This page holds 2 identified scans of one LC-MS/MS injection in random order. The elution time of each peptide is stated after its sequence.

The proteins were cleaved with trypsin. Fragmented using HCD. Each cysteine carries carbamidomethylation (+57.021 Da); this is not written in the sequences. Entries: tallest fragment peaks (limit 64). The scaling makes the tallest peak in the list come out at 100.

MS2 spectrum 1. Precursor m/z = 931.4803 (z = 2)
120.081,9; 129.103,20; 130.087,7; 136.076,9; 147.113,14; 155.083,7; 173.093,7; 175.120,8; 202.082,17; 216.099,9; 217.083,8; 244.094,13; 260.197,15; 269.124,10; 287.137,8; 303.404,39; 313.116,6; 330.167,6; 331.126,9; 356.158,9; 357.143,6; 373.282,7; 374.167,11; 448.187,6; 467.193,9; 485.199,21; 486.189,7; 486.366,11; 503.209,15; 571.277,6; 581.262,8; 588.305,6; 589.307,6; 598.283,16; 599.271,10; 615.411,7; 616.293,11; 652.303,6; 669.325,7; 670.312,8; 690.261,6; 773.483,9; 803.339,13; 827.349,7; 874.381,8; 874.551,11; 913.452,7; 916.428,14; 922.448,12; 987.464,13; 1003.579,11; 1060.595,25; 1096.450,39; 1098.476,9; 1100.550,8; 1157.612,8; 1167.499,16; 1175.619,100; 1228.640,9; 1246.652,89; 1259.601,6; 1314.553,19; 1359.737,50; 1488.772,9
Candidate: ATNSELAN[Deamidated]GETSAELIIK
How sure: 99%
Alternatives: none
Fragment assignments: 1175.62 [y11], 1246.65 [y12], 1359.74 [y13], 1060.60 [y10], 485.20 [b5-18], 129.10 [y1-18], 202.08 [internal NS], 598.28 [b6-18], 260.20 [y2], 503.21 [b5], 147.11 [y1], 244.09 [internal AN[Deamidated]G], 486.37 [y4], 1003.58 [y9], 616.29 [b6], 374.17 [b4], 599.27 [b6-17], 269.12 [b3-18], 331.13 [internal NSE], 356.16 [b4-18], 1228.64 [y12-18], 773.48 [y7], 1488.77 [y14], 216.10 [internal TN], 670.31 [b7-17], 217.08 [internal SE], 1157.61 [y11-18], 287.14 [b3], 130.09 [y1-17], 669.33 [b7-18], 173.09 [b2], 373.28 [y3], 486.19 [b5-17], 155.08 [b2-18], 615.41 [y5], 313.12 [internal NSE-18], 330.17 [internal SEL], 588.31 [y11^2+], 357.14 [b4-17]
Elution time: 54.9 minutes

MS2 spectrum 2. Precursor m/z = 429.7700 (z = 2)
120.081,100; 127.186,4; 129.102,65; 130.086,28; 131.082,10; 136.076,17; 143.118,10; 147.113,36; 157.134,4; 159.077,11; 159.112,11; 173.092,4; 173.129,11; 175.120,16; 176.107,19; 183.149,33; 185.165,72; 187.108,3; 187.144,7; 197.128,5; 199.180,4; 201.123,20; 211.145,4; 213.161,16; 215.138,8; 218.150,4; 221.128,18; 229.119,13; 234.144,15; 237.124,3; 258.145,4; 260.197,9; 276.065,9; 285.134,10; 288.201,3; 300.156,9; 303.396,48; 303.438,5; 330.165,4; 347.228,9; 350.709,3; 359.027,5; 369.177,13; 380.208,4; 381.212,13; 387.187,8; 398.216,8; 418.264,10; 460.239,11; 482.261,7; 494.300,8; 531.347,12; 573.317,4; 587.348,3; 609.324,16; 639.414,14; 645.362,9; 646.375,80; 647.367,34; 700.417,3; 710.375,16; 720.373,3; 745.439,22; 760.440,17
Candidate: LVDIASIK
How sure: 99%
Alternatives: none
Fragment assignments: 646.38 [y6], 185.17 [a2], 129.10 [y1-18], 147.11 [y1], 130.09 [y1-17], 745.44 [y7], 201.12 [y4-17^2+], 213.16 [b2], 531.35 [y5], 418.26 [y4], 260.20 [y2], 300.16 [internal DIA], 347.23 [y3], 494.30 [b5-18], 387.19 [internal DIAS]
Elution time: 57.0 minutes